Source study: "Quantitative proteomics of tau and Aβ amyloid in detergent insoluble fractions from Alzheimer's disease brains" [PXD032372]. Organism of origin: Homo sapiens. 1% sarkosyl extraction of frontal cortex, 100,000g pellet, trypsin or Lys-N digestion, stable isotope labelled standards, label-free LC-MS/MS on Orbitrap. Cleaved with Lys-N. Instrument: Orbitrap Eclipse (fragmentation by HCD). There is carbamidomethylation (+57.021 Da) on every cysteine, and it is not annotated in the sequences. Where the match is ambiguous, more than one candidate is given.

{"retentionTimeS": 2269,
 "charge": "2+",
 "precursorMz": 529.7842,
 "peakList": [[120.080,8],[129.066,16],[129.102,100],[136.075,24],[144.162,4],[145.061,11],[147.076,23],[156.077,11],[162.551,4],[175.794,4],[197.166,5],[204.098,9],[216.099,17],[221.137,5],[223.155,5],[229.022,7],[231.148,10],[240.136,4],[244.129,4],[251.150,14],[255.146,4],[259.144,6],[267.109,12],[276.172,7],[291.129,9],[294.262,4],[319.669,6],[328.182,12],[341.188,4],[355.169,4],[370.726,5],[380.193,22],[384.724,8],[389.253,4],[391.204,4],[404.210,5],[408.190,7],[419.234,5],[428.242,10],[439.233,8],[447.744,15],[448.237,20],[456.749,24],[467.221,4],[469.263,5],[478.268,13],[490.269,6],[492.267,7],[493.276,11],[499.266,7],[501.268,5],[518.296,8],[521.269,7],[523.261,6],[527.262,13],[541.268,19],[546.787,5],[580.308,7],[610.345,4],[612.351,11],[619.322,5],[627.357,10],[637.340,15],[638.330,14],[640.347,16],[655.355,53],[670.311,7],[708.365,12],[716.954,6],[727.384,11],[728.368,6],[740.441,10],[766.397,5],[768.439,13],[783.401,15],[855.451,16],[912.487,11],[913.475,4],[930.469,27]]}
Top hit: KFLEHLSGAG
Chance of being right: 0.99
Modifications: none; Molecular formula: C48H75N13O14; Theoretical neutral mass: 1057.5556 Da; Intensity explained: 59%; Cleavages seen: 9 of 9; Protein's organism: Homo sapiens; Stretches of unproven order: none
Matched peaks: 655.355 [b5]; 930.469 [y9]; 456.749 [b8^2]; 147.076 [y2]; 380.193 [int. LEH]; 448.237 [b8-NH3^2]; 541.268 [y6]; 216.099 [int. SGA]; 129.066 [y2-H2O]; 783.401 [y8]; 447.744 [b8-H2O^2]; 637.340 [b5-H2O]; 638.330 [b5-NH3]; 251.150 [int. HL]; 527.262 [int. FLEH]; 768.439 [b6]; 328.182 [b5^2]; 267.109 [int. EH]; 493.276 [int. LEHL]; 145.061 [int. SG]; 912.487 [b8]; 740.441 [a6]; 428.242 [b7^2]; 627.357 [a5]; 204.098 [y3]; 291.129 [y4]; 120.080 [F immonium]; 384.724 [b6^2]; 518.296 [b4]; 670.311 [y7]; 492.267 [b9^2]; 521.269 [precursor-NH3^2]; 276.172 [b2]; 259.144 [b2-NH3]; 319.669 [b5-NH3^2]; 523.261 [y6-H2O]; 223.155 [int. HL-CO]; 501.268 [b4-NH3]; 419.234 [b7-H2O^2]; 404.210 [y5]; 467.221 [int. EHLS]; 389.253 [b3]